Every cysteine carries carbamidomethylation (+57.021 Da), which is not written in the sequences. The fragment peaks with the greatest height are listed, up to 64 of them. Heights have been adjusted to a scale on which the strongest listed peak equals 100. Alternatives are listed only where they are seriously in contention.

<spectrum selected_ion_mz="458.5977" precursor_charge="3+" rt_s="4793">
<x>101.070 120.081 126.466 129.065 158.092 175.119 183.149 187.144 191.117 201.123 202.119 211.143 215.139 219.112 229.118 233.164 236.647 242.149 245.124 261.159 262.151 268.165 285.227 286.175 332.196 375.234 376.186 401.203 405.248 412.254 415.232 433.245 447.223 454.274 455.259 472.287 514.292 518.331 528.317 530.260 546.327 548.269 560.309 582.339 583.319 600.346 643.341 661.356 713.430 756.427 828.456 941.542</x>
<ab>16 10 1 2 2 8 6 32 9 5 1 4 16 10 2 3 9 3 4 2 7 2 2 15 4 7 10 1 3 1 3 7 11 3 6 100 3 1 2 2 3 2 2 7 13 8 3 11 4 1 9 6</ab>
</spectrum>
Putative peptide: TLAFLDIQPLSR - 0.99
Molecular formula: C63H104N16O18; Explained intensity: 96%; Backbone bonds with an ion: 10 of 11; From protein: Adenosine 5'-monophosphoramidase HNT1 (SMACR_05912, A0A8S9A0D2); Protein positions: 41-52; Measured neutral mass: 1372.771 Da
Assigned peaks: y4 = 472.29; a2 = 187.14; immonium Q = 101.07; b2 = 215.14; b3 = 286.18; y5-NH3 = 583.32; internal AFLD = 447.22; b6 = 661.36; internal AF = 219.11; immonium F = 120.08; internal FLD = 376.19; y4^2+ = 236.65; y7 = 828.46; internal AF-CO = 191.12; y5 = 600.35; y1 = 175.12; y5-H2O = 582.34; y3 = 375.23; b4 = 433.25; y2 = 262.15; internal PL-CO = 183.15; y4-NH3 = 455.26; y8 = 941.54; internal LS = 201.12; y6 = 713.43; y2-NH3 = 245.12; internal LAF = 332.20; internal PL = 211.14; y4-H2O = 454.27; b6-H2O = 643.34; b5 = 546.33; b4-H2O = 415.23; internal IQ = 242.15; a4 = 405.25; internal FL-CO = 233.16; b5-H2O = 528.32; b3-H2O = 268.17; internal FL = 261.16; internal LD = 229.12; y1-NH3 = 158.09; a5 = 518.33; b7-H2O = 756.43

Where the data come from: Organism(s): Sordaria macrospora. Conditions of this sample: strain: R19027 (wild type); genotype: wild type; genome: PRJNA391581; material: mycelium; time: 7 days; medium: BMM liquid medium; method: trypsin digestion, pH 8. Protease used: trypsin.